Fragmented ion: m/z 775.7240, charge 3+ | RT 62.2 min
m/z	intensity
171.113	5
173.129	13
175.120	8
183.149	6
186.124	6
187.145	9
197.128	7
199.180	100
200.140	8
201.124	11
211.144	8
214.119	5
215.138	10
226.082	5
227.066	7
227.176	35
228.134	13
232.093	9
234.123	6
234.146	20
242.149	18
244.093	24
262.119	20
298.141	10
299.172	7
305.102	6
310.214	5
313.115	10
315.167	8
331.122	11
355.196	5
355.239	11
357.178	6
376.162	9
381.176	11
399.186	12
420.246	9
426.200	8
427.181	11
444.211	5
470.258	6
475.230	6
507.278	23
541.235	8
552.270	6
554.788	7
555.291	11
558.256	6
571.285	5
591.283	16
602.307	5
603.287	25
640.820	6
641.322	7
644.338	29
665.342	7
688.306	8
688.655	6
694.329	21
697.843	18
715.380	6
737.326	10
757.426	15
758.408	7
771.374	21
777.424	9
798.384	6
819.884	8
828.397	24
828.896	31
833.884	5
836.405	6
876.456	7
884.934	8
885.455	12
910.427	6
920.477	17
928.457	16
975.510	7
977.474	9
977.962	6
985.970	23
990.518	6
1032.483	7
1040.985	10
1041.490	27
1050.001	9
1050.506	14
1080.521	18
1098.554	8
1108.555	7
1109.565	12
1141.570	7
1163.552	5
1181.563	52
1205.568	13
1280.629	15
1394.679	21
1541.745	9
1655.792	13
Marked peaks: 234.146 is y2 +SK, 420.246 is y4 +SV, 507.278 is y5 +S, 644.338 is y6 +H, 757.426 is y7 +L, 920.477 is y8 +Y, 1080.521 is y9 +C[+57.0215], 1181.563 is y10 +T, 591.283 is y10 2+, 1280.629 is y11 +V, 640.820 is y11 2+, 1394.679 is y12 +N, 697.843 is y12 2+, 1541.745 is y13 +F, 771.374 is y13 2+, 1655.792 is y14 +N, 828.397 is y14 2+, 884.934 is y15 2+ +I, 928.457 is y16 2+ +S, 985.970 is y17 2+ +D, 1050.001 is y18 2+ +Q, 227.176 is b2 +LL, 355.239 is b3 +Q, 470.258 is b4 +D, 1163.552 is y10-H2O, 819.884 is y14-NH3 2+, 1040.985 is y18-H2O 2+, 1041.490 is y18-NH3 2+, 199.180 is a2, 173.129 is SI-CO internal, 186.124 is NV-CO internal, 200.140 is IN-CO internal, 201.124 is SI internal, 214.119 is NV internal, 228.134 is IN internal, 234.123 is NF-CO internal, 242.149 is LQ internal, 244.093 is QD internal, 262.119 is NF internal, 315.167 is SIN internal, 357.178 is LQD internal, 376.162 is NFN internal, 444.211 is LQDS internal, 475.230 is NFNV internal, 641.322 is y11 2+ isotope, 828.896 is y14 2+ isotope, 1050.506 is y18 2+ isotope
Interpretation: LLQDSINFNVTC[+57.0215]YLHSSVSK (99%)
Mods: carbamidomethylation on C12
Elemental formula: C102H161N27O33S
Monoisotopic mass: 2324.1471 Da
Precursor mass error: +1.3 ppm
Share of listed intensity explained: 64%
Bond coverage: 16 of 19
Source protein: AIMP2 thioredoxin-like domain-containing protein (PSYICH_LOCUS12524, A0A9P0D9Y5)
Residues: 150-169

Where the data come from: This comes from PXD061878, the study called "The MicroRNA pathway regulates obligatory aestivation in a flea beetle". Organism: Psylliodes chrysocephalus. Conditions of this sample: material: whole body, adult females (pool of 4). Proteins were subjected to digestion with trypsin. Run on Q Exactive, fragmented with HCD.